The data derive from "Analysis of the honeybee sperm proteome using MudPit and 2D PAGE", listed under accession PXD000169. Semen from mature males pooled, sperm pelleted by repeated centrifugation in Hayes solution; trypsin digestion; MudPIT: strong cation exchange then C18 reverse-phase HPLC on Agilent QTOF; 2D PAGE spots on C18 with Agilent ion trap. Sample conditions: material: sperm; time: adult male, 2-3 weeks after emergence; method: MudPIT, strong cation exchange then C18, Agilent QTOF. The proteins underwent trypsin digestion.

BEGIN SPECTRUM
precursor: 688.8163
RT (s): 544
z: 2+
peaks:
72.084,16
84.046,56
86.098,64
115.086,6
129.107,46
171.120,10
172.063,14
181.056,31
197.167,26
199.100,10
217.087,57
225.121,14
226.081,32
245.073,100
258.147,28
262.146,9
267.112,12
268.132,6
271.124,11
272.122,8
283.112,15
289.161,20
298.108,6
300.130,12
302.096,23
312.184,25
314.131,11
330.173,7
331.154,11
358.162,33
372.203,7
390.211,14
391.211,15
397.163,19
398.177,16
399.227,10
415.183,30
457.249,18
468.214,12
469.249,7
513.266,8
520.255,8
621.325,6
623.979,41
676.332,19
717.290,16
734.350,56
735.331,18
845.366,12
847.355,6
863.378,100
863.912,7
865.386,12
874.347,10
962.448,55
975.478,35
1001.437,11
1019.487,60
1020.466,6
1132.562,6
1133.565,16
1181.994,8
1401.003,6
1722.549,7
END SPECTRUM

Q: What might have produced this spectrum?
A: DELGVENTETNR
How sure: 99%

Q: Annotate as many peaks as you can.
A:
m/z 245.073: b(2)
m/z 863.378: y(7)
m/z 86.098: imm(L/I)
m/z 1019.487: y(9)
m/z 217.087: a(2)
m/z 84.046: imm(E-H2O)
m/z 734.350: y(6)
m/z 962.448: y(8)
m/z 358.162: b(3)
m/z 415.183: b(4)
m/z 289.161: y(2)
m/z 397.163: b(4)-H2O
m/z 390.211: y(3)
m/z 845.366: y(7)-H2O
m/z 1001.437: y(9)-H2O
m/z 399.227: int ELGV
m/z 330.173: a(3)
m/z 372.203: y(3)-H2O
m/z 1132.562: y(10)

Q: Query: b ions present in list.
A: b2, b3 and b4.

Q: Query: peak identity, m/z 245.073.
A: For m/z 245.073, the assignment is b(2): the first 2 residues (DE), charge 1+.

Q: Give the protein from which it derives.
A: Fructose-bisphosphate aldolase (LOC725455, A0A7M7MTN4), residues 61 to 72.